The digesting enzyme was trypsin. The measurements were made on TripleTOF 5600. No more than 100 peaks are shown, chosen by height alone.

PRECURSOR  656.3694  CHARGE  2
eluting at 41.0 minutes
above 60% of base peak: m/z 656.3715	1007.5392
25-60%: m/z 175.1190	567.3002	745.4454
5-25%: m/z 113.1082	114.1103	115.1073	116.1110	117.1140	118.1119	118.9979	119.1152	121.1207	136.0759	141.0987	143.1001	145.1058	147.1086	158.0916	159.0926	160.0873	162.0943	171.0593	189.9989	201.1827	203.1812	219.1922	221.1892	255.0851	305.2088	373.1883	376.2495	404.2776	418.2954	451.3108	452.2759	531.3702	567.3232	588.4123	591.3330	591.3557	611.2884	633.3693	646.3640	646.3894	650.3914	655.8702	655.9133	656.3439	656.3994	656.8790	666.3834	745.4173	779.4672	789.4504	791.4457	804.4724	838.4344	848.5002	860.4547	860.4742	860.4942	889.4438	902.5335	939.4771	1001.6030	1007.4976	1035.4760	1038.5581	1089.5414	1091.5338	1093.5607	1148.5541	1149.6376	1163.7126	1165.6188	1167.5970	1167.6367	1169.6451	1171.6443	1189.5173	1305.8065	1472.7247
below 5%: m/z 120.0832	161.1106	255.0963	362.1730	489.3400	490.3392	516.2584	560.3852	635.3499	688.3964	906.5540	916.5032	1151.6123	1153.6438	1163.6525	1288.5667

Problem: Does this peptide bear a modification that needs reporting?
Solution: Yes, record an iTRAQ 8-plex tag on the N-terminus and carbamidomethylation on C5.

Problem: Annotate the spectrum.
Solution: 175.1190 = y1 +R, 646.3640 = y5, 745.4454 = y6 +V, 860.4742 = y7 +D, 452.2759 = b1 +(itraq8)-F, 567.3002 = b2 +D, 666.3834 = b3 +V, 779.4672 = b4 +L, 939.4771 = b5 +C(cam), 1038.5581 = b6 +V, 158.0916 = y1-17, 516.2584 = y4-17, 656.3715 = precursor^2, 373.1883 = int VLC(cam), 113.1082 = reporter ion, 114.1103 = reporter ion, 115.1073 = reporter ion, 116.1110 = reporter ion, 117.1140 = reporter ion, 118.1119 = reporter ion, 119.1152 = reporter ion, 121.1207 = reporter ion, 656.8790 = precursor^2 isotope

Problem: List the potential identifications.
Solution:
- (itraq8)-FDVLC(cam)VVR (confident)

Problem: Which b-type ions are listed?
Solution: b1, b2, b3, b4, b5 and b6.

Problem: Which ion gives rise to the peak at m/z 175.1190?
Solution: m/z 175.1190, ion y1, the last residue (R), charge 1+.

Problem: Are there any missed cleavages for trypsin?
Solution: No.

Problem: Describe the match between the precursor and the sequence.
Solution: With a calculated m/z of 656.3735, the error comes to -6.2 ppm.